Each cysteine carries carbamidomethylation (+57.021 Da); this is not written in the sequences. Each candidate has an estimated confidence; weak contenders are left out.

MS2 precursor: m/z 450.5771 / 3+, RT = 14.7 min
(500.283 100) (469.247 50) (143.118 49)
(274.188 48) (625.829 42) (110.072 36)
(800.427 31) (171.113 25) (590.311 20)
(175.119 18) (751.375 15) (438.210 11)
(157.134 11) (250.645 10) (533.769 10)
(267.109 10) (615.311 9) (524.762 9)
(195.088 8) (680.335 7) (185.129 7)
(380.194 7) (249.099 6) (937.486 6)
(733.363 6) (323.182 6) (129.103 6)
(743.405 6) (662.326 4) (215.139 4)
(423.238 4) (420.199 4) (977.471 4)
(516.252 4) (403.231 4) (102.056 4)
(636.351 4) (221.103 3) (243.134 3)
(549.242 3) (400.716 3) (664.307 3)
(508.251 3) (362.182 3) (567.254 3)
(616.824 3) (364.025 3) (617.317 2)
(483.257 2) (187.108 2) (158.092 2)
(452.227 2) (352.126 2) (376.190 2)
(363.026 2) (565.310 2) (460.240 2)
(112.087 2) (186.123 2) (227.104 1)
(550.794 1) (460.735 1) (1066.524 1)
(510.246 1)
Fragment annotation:
m/z 500.28: y4
m/z 469.25: y8 2+
m/z 143.12: a2
m/z 274.19: y2
m/z 625.83: y11 2+
m/z 110.07: imm. H
m/z 800.43: y7
m/z 171.11: b2
m/z 590.31: y10 2+
m/z 175.12: y1
m/z 438.21: int(HGKD)
m/z 157.13: int(AL-CO)
m/z 250.65: y4 2+
m/z 533.77: y9 2+
m/z 267.11: int(EH)
m/z 615.31: y5
m/z 524.76: y9-H2O 2+
m/z 195.09: int(HG)
m/z 185.13: int(AL)
m/z 380.19: int(LEH)
m/z 249.10: int(EH-H2O)
m/z 937.49: y8
m/z 323.18: int(HGK)
m/z 743.41: y6
m/z 215.14: int(LE-CO)
m/z 403.23: y3
m/z 102.06: imm. E
m/z 243.13: int(LE)
m/z 400.72: y7 2+
m/z 362.18: int(LEH-H2O)
m/z 616.82: y11-H2O 2+
m/z 617.32: y11-NH3 2+
m/z 483.26: y4-NH3
m/z 158.09: y1-NH3
m/z 452.23: int(EHGK)
m/z 460.24: y8-H2O 2+
m/z 112.09: imm. R-NH3
m/z 186.12: int(GK)
m/z 227.10: int(PE)
m/z 460.74: y8-NH3 2+
m/z 1066.52: y9
Peptide call: VALEHGKDPEVR 99%
Formula: C58H96N18O19 | Calculated mass: 1348.7099 Da | Precursor error: -0.3 ppm | Intensity explained: 87% | Backbone bonds with an ion: 11 of 11 | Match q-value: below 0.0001 | Protein: DUF305 domain-containing protein (Pden_0926, A1B0J3) | Protein positions: 78-89 | Species: Paracoccus denitrificans | Measured neutral mass: 1348.709 Da | Order not shown by the fragments: none

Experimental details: Source organism: Paracoccus denitrificans PD1222. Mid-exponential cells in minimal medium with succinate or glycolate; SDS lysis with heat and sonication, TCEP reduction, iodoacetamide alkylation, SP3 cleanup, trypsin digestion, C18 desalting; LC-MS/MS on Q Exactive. Conditions of this sample: strain: PD1222; material: cells; time: mid-exponential phase; extract: SDS lysate, tryptic peptides (SP3). Cleaved with trypsin. Acquired on Q Exactive.